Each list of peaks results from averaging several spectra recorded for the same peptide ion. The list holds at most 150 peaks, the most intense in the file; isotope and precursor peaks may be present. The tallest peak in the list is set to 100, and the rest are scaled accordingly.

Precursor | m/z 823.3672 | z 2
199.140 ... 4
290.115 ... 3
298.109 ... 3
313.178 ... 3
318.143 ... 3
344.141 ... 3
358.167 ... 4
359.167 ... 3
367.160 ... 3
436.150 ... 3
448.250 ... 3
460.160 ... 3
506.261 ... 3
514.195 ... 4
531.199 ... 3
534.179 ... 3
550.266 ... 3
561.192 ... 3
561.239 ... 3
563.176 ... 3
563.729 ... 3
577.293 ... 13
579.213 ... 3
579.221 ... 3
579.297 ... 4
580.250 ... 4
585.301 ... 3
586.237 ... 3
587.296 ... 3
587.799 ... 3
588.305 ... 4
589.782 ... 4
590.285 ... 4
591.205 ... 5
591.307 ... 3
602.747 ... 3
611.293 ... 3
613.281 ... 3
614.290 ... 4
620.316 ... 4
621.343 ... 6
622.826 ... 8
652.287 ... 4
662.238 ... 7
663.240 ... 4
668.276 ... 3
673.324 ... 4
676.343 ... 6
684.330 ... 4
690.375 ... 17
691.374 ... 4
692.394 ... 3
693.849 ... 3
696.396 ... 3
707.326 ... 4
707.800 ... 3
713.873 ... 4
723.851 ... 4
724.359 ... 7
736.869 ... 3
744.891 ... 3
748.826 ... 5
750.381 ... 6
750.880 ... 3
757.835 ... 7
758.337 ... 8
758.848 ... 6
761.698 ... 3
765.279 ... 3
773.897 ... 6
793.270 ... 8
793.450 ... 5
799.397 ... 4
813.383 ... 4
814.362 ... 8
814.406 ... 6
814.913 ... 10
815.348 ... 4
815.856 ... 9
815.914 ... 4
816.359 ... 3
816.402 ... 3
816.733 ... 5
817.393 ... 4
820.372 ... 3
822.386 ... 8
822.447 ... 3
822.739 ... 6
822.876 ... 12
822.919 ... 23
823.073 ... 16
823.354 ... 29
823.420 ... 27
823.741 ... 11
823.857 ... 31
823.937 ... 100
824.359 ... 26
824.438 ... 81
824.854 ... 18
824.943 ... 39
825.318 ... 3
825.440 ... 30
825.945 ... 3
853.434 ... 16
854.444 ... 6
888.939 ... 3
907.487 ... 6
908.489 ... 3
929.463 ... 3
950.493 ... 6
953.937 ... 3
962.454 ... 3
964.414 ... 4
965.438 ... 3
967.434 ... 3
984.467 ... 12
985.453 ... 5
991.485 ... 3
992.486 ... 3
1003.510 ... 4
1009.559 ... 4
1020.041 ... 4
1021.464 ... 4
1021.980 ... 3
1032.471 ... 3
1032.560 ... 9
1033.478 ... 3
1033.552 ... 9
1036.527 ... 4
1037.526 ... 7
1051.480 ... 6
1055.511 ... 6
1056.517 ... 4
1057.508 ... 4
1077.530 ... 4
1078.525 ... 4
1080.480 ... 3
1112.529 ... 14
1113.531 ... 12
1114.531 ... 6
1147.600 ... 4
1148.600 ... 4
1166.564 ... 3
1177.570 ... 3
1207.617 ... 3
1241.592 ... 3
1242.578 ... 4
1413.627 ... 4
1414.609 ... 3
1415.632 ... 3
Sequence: MTGDEGAMYIAEMVK
Confidence: confident, 99%
Formula: C69H112N16O24S3; Monoisotopic mass: 1644.7198 Da
Ion assignments:
  506.261 y4
  577.293 y5
  690.375 y6
  853.434 y7
  984.467 y8
  1055.511 y9
  1112.529 y10
  1241.592 y11
  1413.627 y13
  707.326 y13^2
  757.835 y14^2
  290.115 b3
  534.179 b5
  591.205 b6
  662.238 b7
  793.270 b8
  967.434 y8-NH3
  1037.526 y9-H2O
  748.826 y14-H2O^2
  765.279 a8
  814.362 parent-H2O^2
  823.354 parent^2
  663.240 b7 M+1
  691.374 y6 M+1
  758.337 y14^2 M+1
  758.848 y14^2 M+2
  823.857 parent^2 M+1
  824.359 parent^2 M+2
  824.854 parent^2 M+3
  854.444 y7 M+1
  1056.517 y9 M+1
  1057.508 y9 M+2
  1113.531 y10 M+1
  1114.531 y10 M+2
  1242.578 y11 M+1
  1414.609 y13 M+1
  1415.632 y13 M+2

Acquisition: Sampled organism(s): Zea mays. MS/MS fragmentation: CID.